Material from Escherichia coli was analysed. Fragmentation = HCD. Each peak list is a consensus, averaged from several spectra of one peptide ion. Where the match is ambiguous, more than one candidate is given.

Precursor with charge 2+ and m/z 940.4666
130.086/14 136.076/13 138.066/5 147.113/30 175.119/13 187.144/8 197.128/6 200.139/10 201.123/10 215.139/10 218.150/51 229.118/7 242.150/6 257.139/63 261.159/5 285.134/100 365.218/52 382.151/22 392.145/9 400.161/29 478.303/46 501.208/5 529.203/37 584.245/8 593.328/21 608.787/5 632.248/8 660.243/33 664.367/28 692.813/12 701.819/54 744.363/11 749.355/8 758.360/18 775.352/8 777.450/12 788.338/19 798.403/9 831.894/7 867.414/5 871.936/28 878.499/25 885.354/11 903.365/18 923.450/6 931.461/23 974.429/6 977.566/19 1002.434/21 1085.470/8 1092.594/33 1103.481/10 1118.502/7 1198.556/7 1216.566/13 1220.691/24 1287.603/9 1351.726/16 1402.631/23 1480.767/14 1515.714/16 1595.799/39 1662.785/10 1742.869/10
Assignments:
y1+ 147.113
y2+ 218.150
y3+ 365.218
y4+ 478.303
y5+ 593.328
y6+ 664.367
y7+ 777.450
y8+ 878.499
y9+ 977.566
y10+ 1092.594
y11+ 1220.691
y12+ 1351.726
y13+ 1480.767
y14+ 1595.799
y14++ 798.403
y15+ 1742.869
y15++ 871.936
b2+ 285.134
b3+ 400.161
b4+ 529.203
b5+ 660.243
b6+ 788.338
b7+ 903.365
b8+ 1002.434
b9+ 1103.481
b10+ 1216.566
b10++ 608.787
b11+ 1287.603
b12+ 1402.631
b12++ 701.819
b13+ 1515.714
b13++ 758.360
b14+ 1662.785
b14++ 831.894
b15++ 867.414
y1-NH3+ 130.086
y2-H2O+ 200.139
y2-NH3+ 201.123
b3-H2O+ 382.151
b7-H2O+ 885.354
b9-H2O+ 1085.470
b10-H2O+ 1198.556
b12-H2O++ 692.813
b13-H2O++ 749.355
a2+ 257.139
a4+ 501.208
a5+ 632.248
a8+ 974.429
parent-H2O++ 931.461
int. TI-CO 187.144
int. TI-H2O 197.128
int. TI 215.139
int. DL 229.118
int. LF 261.159
int. FDE 392.145
Top hit: HFDEMKDVTIADLFAK
Assignment confidence: confident
Modifications: none
Molecular formula: C85H130N20O26S
Calculated mass: 1878.9186 Da
Matched intensity: 94%
Bonds covered: 15 of 15
From protein: Glucose-6-phosphate isomerase (pgi, P0A6T1)